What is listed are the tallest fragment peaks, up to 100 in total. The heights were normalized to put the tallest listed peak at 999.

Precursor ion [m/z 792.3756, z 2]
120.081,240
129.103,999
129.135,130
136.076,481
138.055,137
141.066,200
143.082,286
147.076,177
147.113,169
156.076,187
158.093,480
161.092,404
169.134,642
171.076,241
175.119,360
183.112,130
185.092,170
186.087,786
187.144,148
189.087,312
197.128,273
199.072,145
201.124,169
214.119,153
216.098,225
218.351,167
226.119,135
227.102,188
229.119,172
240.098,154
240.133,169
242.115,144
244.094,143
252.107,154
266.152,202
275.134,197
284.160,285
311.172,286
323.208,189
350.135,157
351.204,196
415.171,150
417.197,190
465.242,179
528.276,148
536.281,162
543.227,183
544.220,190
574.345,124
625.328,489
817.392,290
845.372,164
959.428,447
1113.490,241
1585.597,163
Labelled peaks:
161.092 → y2
275.134 → y3
528.276 → y6
625.328 → y7
189.087 → b2
417.197 → b4
845.372 → b7
959.428 → b8
1113.490 → b10
143.082 → y2-H2O
171.076 → b2-H2O
284.160 → b3-H2O
311.172 → int(PVN)
351.204 → int(PGPV)
415.171 → int(YHN)
465.242 → int(PGPVN)
536.281 → int(PGPVNA)
543.227 → int(QYHN)
136.076 → Imm-Y
Plausible peptides:
#1 STLDQYHNPGPVNAA (99%)
PTMs: none; Molecular formula: C68H102N20O24; Mass error: -0.6 ppm; Explained intensity: 37%; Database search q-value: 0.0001; Specificity: one end was not made by the enzyme

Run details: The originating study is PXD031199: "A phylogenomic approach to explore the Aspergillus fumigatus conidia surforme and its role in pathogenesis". Sample conditions: material: conidial surface peptides (trypsin shaving); medium: potato dextrose agar. Digestion was done with trypsin. MS/MS acquired on Q Exactive HF.